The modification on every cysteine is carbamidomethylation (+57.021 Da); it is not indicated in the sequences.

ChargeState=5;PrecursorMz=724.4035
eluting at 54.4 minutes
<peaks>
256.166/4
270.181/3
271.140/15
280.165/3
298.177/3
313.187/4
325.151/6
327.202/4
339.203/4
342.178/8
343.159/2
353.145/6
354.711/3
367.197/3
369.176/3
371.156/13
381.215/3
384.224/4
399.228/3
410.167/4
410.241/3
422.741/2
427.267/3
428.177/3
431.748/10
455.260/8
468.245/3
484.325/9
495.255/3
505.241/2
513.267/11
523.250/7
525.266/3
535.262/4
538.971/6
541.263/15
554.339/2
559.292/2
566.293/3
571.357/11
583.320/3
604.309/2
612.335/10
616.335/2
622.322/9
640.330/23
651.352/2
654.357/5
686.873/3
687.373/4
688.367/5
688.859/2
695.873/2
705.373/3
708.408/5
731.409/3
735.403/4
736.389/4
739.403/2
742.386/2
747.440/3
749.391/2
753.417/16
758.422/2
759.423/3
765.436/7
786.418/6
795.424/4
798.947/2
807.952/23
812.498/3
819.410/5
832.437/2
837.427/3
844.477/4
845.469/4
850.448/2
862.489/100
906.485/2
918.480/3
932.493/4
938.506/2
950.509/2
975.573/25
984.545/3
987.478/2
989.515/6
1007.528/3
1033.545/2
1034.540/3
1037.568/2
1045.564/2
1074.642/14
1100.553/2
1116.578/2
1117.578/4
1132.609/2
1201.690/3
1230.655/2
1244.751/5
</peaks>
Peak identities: [(484.325, "y4"), (571.357, "y5"), (708.408, "y6"), (354.711, "y6(2+)"), (765.436, "y7"), (862.489, "y8"), (431.748, "y8(2+)"), (975.573, "y9"), (1074.642, "y10"), (1244.751, "y12"), (759.423, "y15(2+)"), (807.952, "y16(2+)"), (538.971, "y16(3+)"), (271.140, "b3"), (342.178, "b4"), (455.260, "b5"), (583.320, "b6"), (654.357, "b7"), (938.506, "b10"), (1037.568, "b11"), (795.424, "b17(2+)"), (1045.564, "b33(3+)"), (844.477, "y8-H2O"), (845.469, "y8-NH3"), (422.741, "y8-H2O(2+)"), (798.947, "y16-H2O(2+)"), (325.151, "b4-NH3"), (566.293, "b6-NH3"), (850.448, "b9-NH3"), (786.418, "b17-H2O(2+)"), (427.267, "a5"), (256.166, "AAL internal"), (270.181, "GLV internal"), (280.165, "TVP-H2O internal"), (298.177, "TVP internal"), (313.187, "ALQ internal"), (371.156, "PGSE internal"), (384.224, "QAAL internal"), (428.177, "PGSEG internal"), (541.263, "PGSEGL internal")]
Ranked matches:
#1 AQAALQAVNAVHSGGLTLTTVPGSEGLVIPGHSPVLR - 0.99
Mods: none; Chemical formula: C159H265N47O49; Bond coverage: 18 of 36; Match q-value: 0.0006; Neutral mass: 3616.981 Da

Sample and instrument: This one is from Xenopus laevis. Experimental condition: material: oocyte lysate, cross-linked, size-exclusion void-volume fractions; time: stage II oocyte. The protein sample was treated with trypsin for digestion. Acquired on Q Exactive.